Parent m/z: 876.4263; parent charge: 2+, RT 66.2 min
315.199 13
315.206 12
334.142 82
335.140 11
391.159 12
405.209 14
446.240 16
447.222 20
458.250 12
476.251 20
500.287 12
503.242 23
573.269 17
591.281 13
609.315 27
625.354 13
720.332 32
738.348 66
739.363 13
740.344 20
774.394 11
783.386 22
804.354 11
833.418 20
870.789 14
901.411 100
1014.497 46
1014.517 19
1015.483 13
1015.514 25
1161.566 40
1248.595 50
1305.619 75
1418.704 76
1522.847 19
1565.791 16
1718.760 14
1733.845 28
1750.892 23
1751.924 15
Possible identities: {"DAFLGSFLYEYS(fo)RR": 0.85}
PTMs: formylation on S12; Calculated monoisotopic mass: 1750.8315 Da; Mass error: +3.7 ppm; Share of listed intensity explained: 67%; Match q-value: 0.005; Order not fixed by the main ion series: D1-A2, S12-R14
Peaks accounted for:
b3 334.142
y3 446.240
b4 447.222
b6-H2O 573.269
b6 591.281
y4 609.315
b7-H2O 720.332
b7 738.348
y12-H2O++ 774.394
y12++ 783.386
b8-H2O 833.418
y6 901.411
b9 1014.497
y8 1161.566
y9 1248.595
y10 1305.619
y11 1418.704
y12 1565.791

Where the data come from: Biological source: Chryseobacterium nematophagum. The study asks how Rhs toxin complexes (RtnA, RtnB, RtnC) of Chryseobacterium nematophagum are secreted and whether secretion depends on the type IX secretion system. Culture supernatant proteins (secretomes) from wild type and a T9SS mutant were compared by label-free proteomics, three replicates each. Sample details: material: culture supernatant (secreted proteins); time: overnight culture; extract: TCA precipitation. Protein digestion was performed with trypsin. The instrument in this experiment was timsTOF HT.